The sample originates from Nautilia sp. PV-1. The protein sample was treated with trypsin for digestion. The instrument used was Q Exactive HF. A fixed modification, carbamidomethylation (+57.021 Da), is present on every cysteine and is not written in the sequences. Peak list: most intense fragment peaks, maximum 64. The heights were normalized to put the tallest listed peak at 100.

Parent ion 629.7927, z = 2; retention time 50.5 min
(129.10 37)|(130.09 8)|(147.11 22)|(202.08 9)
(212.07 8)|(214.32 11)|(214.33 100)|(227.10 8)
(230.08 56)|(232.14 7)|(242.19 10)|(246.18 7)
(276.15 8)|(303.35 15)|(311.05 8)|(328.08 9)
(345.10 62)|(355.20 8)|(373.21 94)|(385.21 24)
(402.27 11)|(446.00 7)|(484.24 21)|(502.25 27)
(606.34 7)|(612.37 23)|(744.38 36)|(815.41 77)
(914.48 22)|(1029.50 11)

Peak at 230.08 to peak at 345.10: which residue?
Between the peaks lies a gap of 115.02, matching aspartate (D), for which the residue mass is 115.03.

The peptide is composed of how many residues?
A total of 11 residues.

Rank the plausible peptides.
- NDDVALEEPEK	confident

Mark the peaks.
y3	373.21
y7	815.41
b3	345.10
b2	230.08
y1-H2O	129.10
y6	744.38
y4	502.25
y1	147.11
y8	914.48
y4-H2O	484.24
y9	1029.50
a2	202.08
b3-NH3	328.08
y1-NH3	130.09
y3-H2O	355.20
b2-H2O	212.07
y2	276.15
int. EP	227.10

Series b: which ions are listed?
b2 and b3.

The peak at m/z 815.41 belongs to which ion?
m/z 815.41 corresponds to y7, i.e. the last 7 residues (ALEEPEK), charge 1+.